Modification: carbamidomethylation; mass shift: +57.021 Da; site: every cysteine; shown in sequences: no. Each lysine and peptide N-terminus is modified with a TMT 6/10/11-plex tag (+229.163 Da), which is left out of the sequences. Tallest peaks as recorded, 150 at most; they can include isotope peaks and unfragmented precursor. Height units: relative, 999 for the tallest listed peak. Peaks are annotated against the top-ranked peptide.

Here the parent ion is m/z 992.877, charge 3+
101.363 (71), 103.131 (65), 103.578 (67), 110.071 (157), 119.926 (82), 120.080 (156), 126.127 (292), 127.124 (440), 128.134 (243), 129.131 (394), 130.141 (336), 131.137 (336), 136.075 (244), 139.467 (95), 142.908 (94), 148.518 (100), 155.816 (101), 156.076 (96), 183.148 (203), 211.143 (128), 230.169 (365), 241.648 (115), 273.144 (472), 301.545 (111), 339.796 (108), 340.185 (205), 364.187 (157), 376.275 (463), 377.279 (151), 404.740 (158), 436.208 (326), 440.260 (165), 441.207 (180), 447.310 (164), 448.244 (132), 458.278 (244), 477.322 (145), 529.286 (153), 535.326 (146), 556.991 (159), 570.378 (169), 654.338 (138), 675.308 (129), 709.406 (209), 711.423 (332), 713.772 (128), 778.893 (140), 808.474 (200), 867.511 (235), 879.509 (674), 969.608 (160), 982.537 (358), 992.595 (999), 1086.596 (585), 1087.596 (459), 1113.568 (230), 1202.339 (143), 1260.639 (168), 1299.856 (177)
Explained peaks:
- 879.509: b7
- 376.275: y1
- 127.124: tag reporter
- 129.131: tag reporter
- 230.169: cleaved tag
- 982.537: y7
- 130.141: tag reporter
- 131.137: tag reporter
- 711.423: y4
- 126.127: tag reporter
- 458.278: b2
- 128.134: tag reporter
- 867.511: y6
- 1113.568: y8
- 709.406: b5
- 340.185: internal PLE
- 808.474: b6
- 1260.639: y9
- 120.080: imm(F)
- 377.279: y1 M+1
- 535.326: internal PPGVAL
- 477.322: y2
Interpretation: DLPPGVALPLESNLAFMN[Deamidated]GVSFTK, probability 90%
Mods: deamidation on N18
Intensity explained: 47%
Bond coverage: 11 of 23
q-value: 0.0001
Protein's organism: Felis catus

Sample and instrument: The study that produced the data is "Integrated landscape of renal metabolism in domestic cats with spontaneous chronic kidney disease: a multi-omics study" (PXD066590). Biological source: Felis catus. The study profiles metabolic reprogramming in the kidneys of domestic cats with spontaneous chronic kidney disease, comparing healthy controls, early-stage (IRIS 1/2) and late-stage (IRIS 3/4) CKD. Renal cortex and medulla proteomes were measured with TMT 6-plex multiplexing, with pooled reference channels in every set, alongside serum metabolomics and tissue RNA-seq. Recorded for this sample: material: kidney cortex. Peptides were generated by digestion with trypsin. Run on Orbitrap Fusion Lumos.